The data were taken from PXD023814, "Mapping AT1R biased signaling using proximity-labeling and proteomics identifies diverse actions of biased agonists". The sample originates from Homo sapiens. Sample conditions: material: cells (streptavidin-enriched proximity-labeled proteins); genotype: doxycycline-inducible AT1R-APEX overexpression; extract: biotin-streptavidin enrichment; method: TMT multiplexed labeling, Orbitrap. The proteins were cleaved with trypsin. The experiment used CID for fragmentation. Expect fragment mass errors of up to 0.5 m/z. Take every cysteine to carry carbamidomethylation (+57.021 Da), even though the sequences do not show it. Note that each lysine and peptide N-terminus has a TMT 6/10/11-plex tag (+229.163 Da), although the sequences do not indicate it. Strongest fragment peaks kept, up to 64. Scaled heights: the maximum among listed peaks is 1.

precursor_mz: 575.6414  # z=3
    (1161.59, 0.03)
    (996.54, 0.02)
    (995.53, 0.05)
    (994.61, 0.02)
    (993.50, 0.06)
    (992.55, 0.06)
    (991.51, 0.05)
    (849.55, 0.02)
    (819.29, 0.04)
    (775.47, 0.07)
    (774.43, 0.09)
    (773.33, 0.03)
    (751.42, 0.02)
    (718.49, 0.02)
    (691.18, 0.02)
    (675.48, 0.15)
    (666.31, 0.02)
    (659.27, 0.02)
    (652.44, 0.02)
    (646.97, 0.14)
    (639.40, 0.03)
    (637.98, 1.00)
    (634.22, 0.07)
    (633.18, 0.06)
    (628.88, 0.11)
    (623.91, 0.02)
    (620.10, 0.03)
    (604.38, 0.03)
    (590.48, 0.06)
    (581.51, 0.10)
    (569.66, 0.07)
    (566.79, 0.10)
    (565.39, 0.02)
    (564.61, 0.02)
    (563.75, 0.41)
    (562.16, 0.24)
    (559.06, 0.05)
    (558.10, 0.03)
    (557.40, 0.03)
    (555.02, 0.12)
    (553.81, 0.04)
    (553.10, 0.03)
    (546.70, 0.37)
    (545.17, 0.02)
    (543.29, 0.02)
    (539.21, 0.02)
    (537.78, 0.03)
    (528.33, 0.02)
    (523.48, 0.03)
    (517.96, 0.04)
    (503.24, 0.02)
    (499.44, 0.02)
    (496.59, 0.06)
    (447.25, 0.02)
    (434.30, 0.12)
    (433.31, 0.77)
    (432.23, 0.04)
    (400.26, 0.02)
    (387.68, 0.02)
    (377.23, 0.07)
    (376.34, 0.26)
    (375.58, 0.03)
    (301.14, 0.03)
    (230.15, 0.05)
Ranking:
1) CIMGQDGTSLGK (0.99)
Formula: C66[13C]8H127N17[15N]2O23S2
Theoretical neutral mass: 1723.9003 Da
Mass error: +1.2 ppm
Share of listed intensity explained: 59%
Bond coverage: 8 of 11
Source protein: Serine palmitoyltransferase 2 (SPTLC2, O15270)
Measured neutral mass: 1723.902 Da
Marked peaks: b10-H2O^2 at 637.98, y2 at 433.31, b8^2 or y9^2 at 546.70, y1 at 376.34, b11^2 at 675.48, b10^2 at 646.97, y2+i at 434.30, b9-H2O^2 at 581.51, y6-NH3 at 774.43, y1+i at 377.23, b3 at 634.22, b9^2 at 590.48, b7 at 991.51, b5 at 819.29, y8^2 at 517.96, b9-H2O at 1161.59, b2 at 503.24